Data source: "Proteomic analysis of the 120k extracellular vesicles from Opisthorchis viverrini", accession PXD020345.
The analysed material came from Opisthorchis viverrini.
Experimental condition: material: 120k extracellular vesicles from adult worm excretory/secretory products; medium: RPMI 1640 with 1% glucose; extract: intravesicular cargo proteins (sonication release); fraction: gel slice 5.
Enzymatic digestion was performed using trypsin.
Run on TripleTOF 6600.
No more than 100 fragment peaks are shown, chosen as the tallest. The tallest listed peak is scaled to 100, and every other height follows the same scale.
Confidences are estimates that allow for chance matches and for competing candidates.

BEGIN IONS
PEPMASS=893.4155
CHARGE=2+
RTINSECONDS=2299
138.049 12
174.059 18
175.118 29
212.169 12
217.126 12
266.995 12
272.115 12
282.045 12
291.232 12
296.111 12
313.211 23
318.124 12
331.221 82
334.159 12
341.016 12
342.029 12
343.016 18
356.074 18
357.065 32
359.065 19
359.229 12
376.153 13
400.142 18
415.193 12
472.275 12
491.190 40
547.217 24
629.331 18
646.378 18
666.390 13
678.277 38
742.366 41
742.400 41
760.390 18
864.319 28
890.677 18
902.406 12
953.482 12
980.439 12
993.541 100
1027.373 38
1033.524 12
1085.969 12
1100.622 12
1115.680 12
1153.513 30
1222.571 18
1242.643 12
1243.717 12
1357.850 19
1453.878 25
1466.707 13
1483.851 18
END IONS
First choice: [Acetyl]-MEPFMDAYLSIDRR (very high, 99%)
Modifications: acetylation on the N-terminus | Molecular formula: C78H120N20O24S2 | Calculated mass: 1784.8226 Da | Cleavages seen: 11 of 13 | Protein's organism: Opisthorchis viverrini | Observed mass: 1784.816 Da | Stretches of unproven order: S10-D12
Annotation: b1 = 174.059, y1 = 175.118, y2-H2O = 313.211, y2 = 331.221, b3 = 400.142, int. PFMD = 491.190, b4 = 547.217, y5-NH3 = 629.331, y5 = 646.378, b5 = 678.277, y12^2 = 742.366, y6-NH3 = 742.400, b7 = 864.319, y8 = 993.541, b8 = 1027.373, y10-NH3 = 1222.571, y12-NH3 = 1466.707